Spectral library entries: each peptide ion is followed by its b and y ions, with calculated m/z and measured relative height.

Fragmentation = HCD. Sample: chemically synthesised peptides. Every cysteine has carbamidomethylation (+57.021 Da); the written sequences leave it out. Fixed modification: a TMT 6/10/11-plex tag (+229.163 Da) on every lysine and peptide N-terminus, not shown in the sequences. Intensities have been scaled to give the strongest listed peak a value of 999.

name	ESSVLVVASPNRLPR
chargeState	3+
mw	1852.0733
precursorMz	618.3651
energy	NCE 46
#mass RelativeIntensity Ion
175.119 260 y1
271.182 20 y4++
272.172 180 y2
359.213 150 b1
376.730 60 y6++
385.256 90 y3
420.246 30 y7++
446.245 130 b2
455.764 20 y8++
533.277 659 b3
541.357 20 y4
554.833 20 y10++
611.375 40 y11++
632.345 999 b4
660.909 10 y12++
704.425 10 y13++
734.920 20 b12++
745.429 729 b5
747.941 30 y14++
752.453 40 y6
839.485 40 y7
844.498 180 b6
910.522 50 y8
943.566 20 b7
1009.590 40 y9
1014.603 10 b8
1108.659 20 y10
1221.743 10 y11

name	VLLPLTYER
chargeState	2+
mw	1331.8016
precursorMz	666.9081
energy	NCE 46
#mass RelativeIntensity Ion
175.119 919 y1
304.162 60 y2
329.239 969 b1
442.323 999 b2
467.225 80 y3
555.407 979 b3
568.273 70 y4
652.460 40 b4
681.357 30 y5
765.544 100 b5
778.409 270 y6
866.591 20 b6
891.493 70 y7
1004.578 90 y8

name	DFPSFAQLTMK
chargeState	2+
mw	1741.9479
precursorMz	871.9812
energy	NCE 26
#mass RelativeIntensity Ion
345.197 649 b1
376.276 519 y1
492.266 999 b2
507.316 230 y2
589.318 60 b3
608.364 380 y3
626.352 110 y9++
676.350 130 b4
699.886 130 y10++
721.448 210 y4
823.419 210 b5
849.507 270 y5
894.456 200 b6
920.544 270 y6
1022.514 220 b7
1067.612 90 y7
1135.599 190 b8
1154.644 90 y8
1236.646 140 b9
1251.697 869 y9
1367.687 150 b10
1398.765 300 y10

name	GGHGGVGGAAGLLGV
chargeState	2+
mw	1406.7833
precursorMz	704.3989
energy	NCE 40
#mass RelativeIntensity Ion
118.086 10 y1
175.108 30 y2
288.192 20 y3
344.213 20 b2
376.206 200 b7++
404.717 999 b8++
440.235 849 b9++
475.754 420 b10++
481.272 80 b3
504.265 440 b11++
538.294 30 b4
595.315 60 b5
694.383 40 b6
751.405 20 b7
808.426 30 b8
879.463 30 b9
950.501 20 b10
1007.522 50 b11

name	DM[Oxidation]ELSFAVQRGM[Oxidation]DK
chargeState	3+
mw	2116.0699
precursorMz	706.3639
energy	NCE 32
#mass RelativeIntensity Ion
345.197 500 b1
376.276 999 y1
491.303 250 y2
695.360 250 y4
871.408 250 b13++

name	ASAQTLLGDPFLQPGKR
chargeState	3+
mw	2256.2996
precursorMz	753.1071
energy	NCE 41
#mass RelativeIntensity Ion
175.119 80 y1
301.207 130 b1
343.729 100 y4++
388.239 150 b2
407.758 20 y5++
459.276 170 b3
464.301 30 y6++
537.835 60 y7++
586.361 999 y8++
587.335 330 b4
672.385 10 y10++
686.451 270 y4
688.383 370 b5
728.927 20 y11++
801.467 240 b6
814.510 50 y5
914.551 90 b7
927.594 70 y6
971.572 50 b8
1074.662 40 y7
1086.599 290 b9
1171.715 300 y8
1286.742 10 y9
1343.763 50 y10
1456.847 30 y11